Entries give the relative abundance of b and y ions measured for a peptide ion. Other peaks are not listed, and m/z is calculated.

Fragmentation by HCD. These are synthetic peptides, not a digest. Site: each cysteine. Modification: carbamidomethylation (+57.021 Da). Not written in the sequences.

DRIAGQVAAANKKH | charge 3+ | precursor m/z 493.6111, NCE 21
'156.077','490' y1
'284.172','20' y2
'299.177','20' y5²⁺
'321.172','70' b6²⁺
'334.696','50' y6²⁺
'370.214','120' y7²⁺
'370.706','130' b7²⁺
'406.225','110' b8²⁺
'419.748','40' y8²⁺
'441.743','50' b9²⁺
'477.262','10' b10²⁺
'526.310','60' y4
'597.347','90' y5
'641.337','190' b6
'662.378','999' b13²⁺
'668.384','180' y6
'739.421','110' y7
'740.405','140' b7
'811.442','40' b8
'838.489','20' y8
'882.479','20' b9

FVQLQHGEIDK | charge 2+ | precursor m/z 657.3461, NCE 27
'147.113','360' y1
'247.144','460' b2
'262.140','420' y2
'375.203','749' b3
'470.248','90' y8²⁺
'488.287','180' b4
'504.266','90' y4
'534.278','879' y9²⁺
'561.288','430' y5
'583.812','470' y10²⁺
'616.345','90' b5
'698.347','659' y6
'753.404','190' b6
'826.405','410' y7
'939.489','999' y8
'1052.552','270' b9
'1067.548','769' y9
'1167.579','330' b10

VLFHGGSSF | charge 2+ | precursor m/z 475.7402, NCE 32
'166.086','999' y1
'213.160','110' b2
'253.118','190' y2
'340.150','20' y3
'454.193','20' y5
'497.287','100' b4
'554.309','50' b5
'591.252','160' y6
'611.330','90' b6
'698.362','120' b7
'738.321','240' y7
'785.394','80' b8
'851.405','140' y8

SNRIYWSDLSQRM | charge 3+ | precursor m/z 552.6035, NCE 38
'150.058','200' y1
'306.159','60' y2
'358.183','280' b3
'410.709','20' b6²⁺
'434.218','150' y3
'471.267','230' b4
'521.250','869' y4
'634.334','999' y5
'749.361','320' y6
'820.410','110' b6
'836.393','330' y7
'907.442','30' b7
'1022.472','350' y8

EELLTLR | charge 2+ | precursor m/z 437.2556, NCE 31
'175.119','210' y1
'251.671','20' y4²⁺
'259.092','160' b2
'288.203','190' y2
'372.177','20' b3
'389.251','999' y3
'502.335','789' y4
'615.419','599' y5
'744.461','50' y6

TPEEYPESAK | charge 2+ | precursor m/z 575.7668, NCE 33
'147.113','80' y1
'199.108','260' b2
'218.150','40' y2
'266.142','20' y5²⁺
'305.182','140' y3
'328.150','80' b3
'347.674','20' y6²⁺
'434.225','30' y4
'457.193','80' b4
'525.243','999' y9²⁺
'531.277','509' y5
'620.256','50' b5
'694.341','250' y6
'823.383','270' y7
'952.426','310' y8
'1049.479','50' y9

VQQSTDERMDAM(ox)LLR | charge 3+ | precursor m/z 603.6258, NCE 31
'175.119','100' y1
'228.134','340' b2
'288.203','20' y2
'356.193','30' b3
'401.287','30' y3
'511.268','40' y8²⁺
'575.789','380' y9²⁺
'619.360','80' y5
'633.302','100' y10²⁺
'683.826','120' y11²⁺
'727.342','509' y12²⁺
'734.387','20' y6
'791.372','999' y13²⁺
'855.401','120' y14²⁺
'865.427','10' y7

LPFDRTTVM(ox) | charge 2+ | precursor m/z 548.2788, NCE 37
'166.053','719' y1
'211.144','110' b2
'265.122','140' y2
'491.737','390' y8²⁺
'623.318','110' y5
'629.341','20' b5
'730.388','20' b6
'738.345','460' y6
'831.436','70' b7
'885.413','999' y7
'930.504','50' b8
'982.466','290' y8

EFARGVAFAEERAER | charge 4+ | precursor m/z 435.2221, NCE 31
'175.119','230' y1
'266.154','120' y4²⁺
'304.162','20' y2
'330.675','410' y5²⁺
'336.502','50' y8³⁺
'375.199','50' y3
'395.196','190' y6²⁺
'430.715','959' y7²⁺
'464.244','140' y12³⁺
'487.923','430' y13³⁺
'504.257','939' b4
'536.946','160' y14³⁺
'539.769','999' b10²⁺
'589.302','10' y10²⁺
'617.812','50' y11²⁺
'731.383','10' b7
'860.422','10' y7

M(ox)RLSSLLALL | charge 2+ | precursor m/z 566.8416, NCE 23
'132.102','30' y1
'245.186','260' y2
'316.223','50' y3
'352.692','20' b6²⁺
'409.234','310' b7²⁺
'429.307','10' y4
'444.752','889' b8²⁺
'501.294','260' b9²⁺
'704.376','100' b6
'817.460','200' b7
'888.497','999' b8
'1001.581','90' b9

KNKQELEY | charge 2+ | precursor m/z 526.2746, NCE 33
'182.081','999' y1
'311.124','89' y2
'314.674','63' b5²⁺
'435.738','379' b7²⁺
'499.299','190' b4
'628.341','405' b5
'741.425','481' b6
'870.468','392' b7
'923.447','164' y7

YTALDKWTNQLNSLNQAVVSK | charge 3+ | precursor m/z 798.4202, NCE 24
'147.113','90' y1
'234.145','460' y2
'265.118','450' b2
'333.213','480' y3
'336.155','150' b3
'373.214','20' y7²⁺
'429.756','20' y8²⁺
'432.282','140' y4
'449.239','80' b4
'473.272','20' y9²⁺
'503.319','140' y5
'530.293','60' y10²⁺
'547.269','70' b9²⁺
'564.266','90' b5
'586.835','50' y11²⁺
'611.299','500' b10²⁺
'631.377','120' y6
'650.865','20' y12²⁺
'667.841','210' b11²⁺
'692.361','50' b6
'707.886','20' y13²⁺
'724.862','110' b12²⁺
'745.420','559' y7
'768.378','200' b13²⁺
'851.450','30' y15²⁺
'858.504','280' y8
'878.441','80' b7
'881.942','20' b15²⁺
'915.497','50' y16²⁺
'945.536','480' y9
'945.971','60' b16²⁺
'973.010','200' y17²⁺
'979.488','130' b8
'981.489','110' b17²⁺
'1029.553','170' y18²⁺
'1031.024','60' b18²⁺
'1059.579','999' y10
'1065.071','539' y19²⁺
'1080.558','20' b19²⁺
'1093.531','130' b9
'1115.595','90' y20²⁺
'1172.663','200' y11
'1221.590','180' b10
'1300.722','20' y12
'1334.674','90' b11
'1448.717','20' b12

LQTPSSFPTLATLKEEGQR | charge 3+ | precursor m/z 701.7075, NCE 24
'175.119','20' y1
'242.150','450' b2
'343.198','240' b3
'618.284','10' y5
'671.870','80' y12²⁺
'745.404','40' y13²⁺
'746.379','20' y6
'788.920','40' y14²⁺
'832.436','70' y15²⁺
'859.463','10' y7
'872.462','30' b16²⁺
'880.963','999' y16²⁺
'931.486','729' y17²⁺
'960.511','40' y8
'1031.548','20' y9
'1342.733','50' y12